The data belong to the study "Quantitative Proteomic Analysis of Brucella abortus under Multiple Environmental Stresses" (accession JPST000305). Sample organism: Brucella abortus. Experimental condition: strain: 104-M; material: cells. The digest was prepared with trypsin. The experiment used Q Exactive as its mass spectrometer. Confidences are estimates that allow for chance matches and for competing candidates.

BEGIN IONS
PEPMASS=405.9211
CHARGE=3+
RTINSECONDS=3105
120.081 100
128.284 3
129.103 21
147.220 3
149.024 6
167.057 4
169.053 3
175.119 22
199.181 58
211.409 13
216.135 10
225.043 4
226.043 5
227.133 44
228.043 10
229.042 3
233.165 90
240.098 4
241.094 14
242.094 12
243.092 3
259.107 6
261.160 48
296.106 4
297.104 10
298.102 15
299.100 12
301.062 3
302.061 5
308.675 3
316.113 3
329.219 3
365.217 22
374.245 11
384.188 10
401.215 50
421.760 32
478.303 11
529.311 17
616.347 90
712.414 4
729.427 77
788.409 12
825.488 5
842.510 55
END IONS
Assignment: LFILLSKPER - confident, 99%
Modifications: none
Calculated mass: 1214.7387 Da
Precursor mass error: +2.3 ppm
Explained intensity: 70%
Bond coverage: 7 of 9
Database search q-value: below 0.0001
Protein: Glutathione S-transferase family protein (BruAb1_0852, Q57DR6)
Position in protein: 107-116
Marked peaks: 120.081 = immonium F, 175.119 = y1, 216.135 = int. SK, 233.165 = a2, 261.160 = b2, 308.675 = y5++, 329.219 = int. LSK, 365.217 = y6++, 374.245 = b3, 384.188 = y3-NH3, 401.215 = y3, 421.760 = y7++, 478.303 = y8++, 529.311 = y4, 616.347 = y5, 729.427 = y6, 825.488 = y7-NH3, 842.510 = y7